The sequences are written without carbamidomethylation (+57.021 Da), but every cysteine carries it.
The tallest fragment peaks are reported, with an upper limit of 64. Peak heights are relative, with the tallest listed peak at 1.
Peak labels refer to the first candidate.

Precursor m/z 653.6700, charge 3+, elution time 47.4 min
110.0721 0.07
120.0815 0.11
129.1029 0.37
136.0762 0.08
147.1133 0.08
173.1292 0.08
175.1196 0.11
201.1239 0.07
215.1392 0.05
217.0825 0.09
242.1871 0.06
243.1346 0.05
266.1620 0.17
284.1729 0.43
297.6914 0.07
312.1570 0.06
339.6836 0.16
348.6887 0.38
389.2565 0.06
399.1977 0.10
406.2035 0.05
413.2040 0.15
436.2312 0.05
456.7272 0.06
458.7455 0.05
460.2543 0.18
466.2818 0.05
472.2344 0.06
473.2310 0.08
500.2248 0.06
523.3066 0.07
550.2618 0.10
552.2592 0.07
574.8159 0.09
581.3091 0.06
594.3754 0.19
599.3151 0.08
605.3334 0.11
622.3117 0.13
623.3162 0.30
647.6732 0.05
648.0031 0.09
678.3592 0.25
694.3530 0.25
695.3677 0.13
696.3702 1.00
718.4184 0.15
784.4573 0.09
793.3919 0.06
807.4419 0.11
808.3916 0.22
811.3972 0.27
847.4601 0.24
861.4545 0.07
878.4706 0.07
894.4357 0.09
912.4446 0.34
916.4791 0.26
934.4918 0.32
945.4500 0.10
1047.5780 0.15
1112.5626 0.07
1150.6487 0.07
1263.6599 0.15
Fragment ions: 147.1133 -> y1 +K | 284.1729 -> y2 +H | 399.1977 -> y3 +N(+0.98) | 599.3151 -> y5 +SL | 696.3702 -> y6 +P | 348.6887 -> y6^2 | 811.3972 -> y7 +D | 406.2035 -> y7^2 | 912.4446 -> y8 +T | 456.7272 -> y8^2 | 1112.5626 -> y10 +SL | 242.1871 -> b2 +KL | 389.2565 -> b3 +F | 605.3334 -> b5 +SE | 718.4184 -> b6 +L | 847.4601 -> b7 +E | 934.4918 -> b8 +S | 1047.5780 -> b9 +L | 574.8159 -> b10^2 +T | 1263.6599 -> b11 +D | 129.1029 -> y1-18 | 266.1620 -> y2-18 | 581.3091 -> y5-18 | 678.3592 -> y6-18 | 339.6836 -> y6-18^2 | 793.3919 -> y7-18 | 894.4357 -> y8-18 | 916.4791 -> b8-18 | 458.7455 -> b8-18^2 | 647.6732 -> parent-18^3 | 648.0031 -> parent-17^3 | 173.1292 -> internal SL-28 | 201.1239 -> internal SL | 215.1392 -> internal LT | 217.0825 -> internal SE | 243.1346 -> internal EL | 413.2040 -> internal DPSL | 550.2618 -> internal PSLN(+0.98)H | 110.0721 -> imm(H) | 120.0815 -> imm(F)
Candidates, best first:
* KLFSELESLTDPSLN(+0.98)HK [good, 90%]
Modified residues: deamidation on N15; Formula: C87H139N21O30; Calculated monoisotopic mass: 1957.9997 Da; Precursor error: -5.9 ppm; Matched intensity: 71%; Cleavages seen: 13 of 16; Protein: Rap guanine nucleotide exchange factor 5 (RAPGEF5, Q92565); Protein positions: 464-480; Precursor neutral mass: 1957.988 Da; Residues whose order the peaks leave open: K1-L2, S4-E5, S13-L14

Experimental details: Sample source (organism): Homo sapiens. The digesting enzyme was trypsin. Peptides were fragmented with HCD.